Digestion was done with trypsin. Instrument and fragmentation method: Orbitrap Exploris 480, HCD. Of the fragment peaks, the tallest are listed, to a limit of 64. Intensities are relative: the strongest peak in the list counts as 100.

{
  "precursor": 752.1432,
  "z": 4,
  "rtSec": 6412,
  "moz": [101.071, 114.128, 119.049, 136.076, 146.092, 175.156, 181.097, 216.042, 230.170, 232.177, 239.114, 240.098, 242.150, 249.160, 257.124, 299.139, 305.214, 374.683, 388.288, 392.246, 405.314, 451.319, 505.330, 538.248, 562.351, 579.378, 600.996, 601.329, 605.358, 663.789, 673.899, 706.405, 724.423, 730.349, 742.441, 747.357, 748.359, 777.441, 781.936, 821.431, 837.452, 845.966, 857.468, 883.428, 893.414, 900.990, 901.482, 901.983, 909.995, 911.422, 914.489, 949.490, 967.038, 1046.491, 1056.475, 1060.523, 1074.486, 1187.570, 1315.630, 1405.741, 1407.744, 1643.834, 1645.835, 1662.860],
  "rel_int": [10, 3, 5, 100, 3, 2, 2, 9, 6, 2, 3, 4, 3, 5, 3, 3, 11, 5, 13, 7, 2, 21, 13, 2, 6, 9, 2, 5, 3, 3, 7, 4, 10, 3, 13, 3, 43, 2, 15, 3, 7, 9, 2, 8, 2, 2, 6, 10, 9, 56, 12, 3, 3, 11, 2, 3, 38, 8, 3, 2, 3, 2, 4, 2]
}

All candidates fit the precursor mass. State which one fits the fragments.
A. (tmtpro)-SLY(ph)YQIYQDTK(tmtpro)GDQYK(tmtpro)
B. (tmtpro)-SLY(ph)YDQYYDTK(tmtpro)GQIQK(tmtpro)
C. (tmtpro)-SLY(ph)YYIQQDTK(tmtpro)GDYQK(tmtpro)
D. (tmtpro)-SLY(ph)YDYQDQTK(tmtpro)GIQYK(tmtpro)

Best fit: C
Matched b and y ions stand at 13 for A, 6 for B, 17 for C and 6 for D.

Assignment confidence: secure, 99%
Matched peaks: 451.319 is y1; 579.378 is y2; 742.441 is y3; 857.468 is y4; 914.489 is y5; 673.899 is y6²⁺; 724.423 is y7²⁺; 781.936 is y8²⁺; 845.966 is y9²⁺; 909.995 is y10²⁺; 392.246 is b1; 505.330 is b2; 748.359 is b3; 911.422 is b4; 1074.486 is b5; 1187.570 is b6; 1315.630 is b7; 562.351 is y2-NH3; 837.452 is y9-NH3²⁺; 900.990 is y10-H2O²⁺; 901.482 is y10-NH3²⁺; 730.349 is b3-H2O; 893.414 is b4-H2O; 1056.475 is b5-H2O; 883.428 is a4; 1046.491 is a5; 242.150 is int IQ; 257.124 is int QQ; 605.358 is int K(tmtpro)GD; 706.405 is int DTK(tmtpro)G; 777.441 is int QDTK(tmtpro); 101.071 is imm(Q); 136.076 is imm(Y); 216.042 is imm(Y(ph)); 305.214 is cleaved tag; 901.983 is y10-NH3²⁺ iso1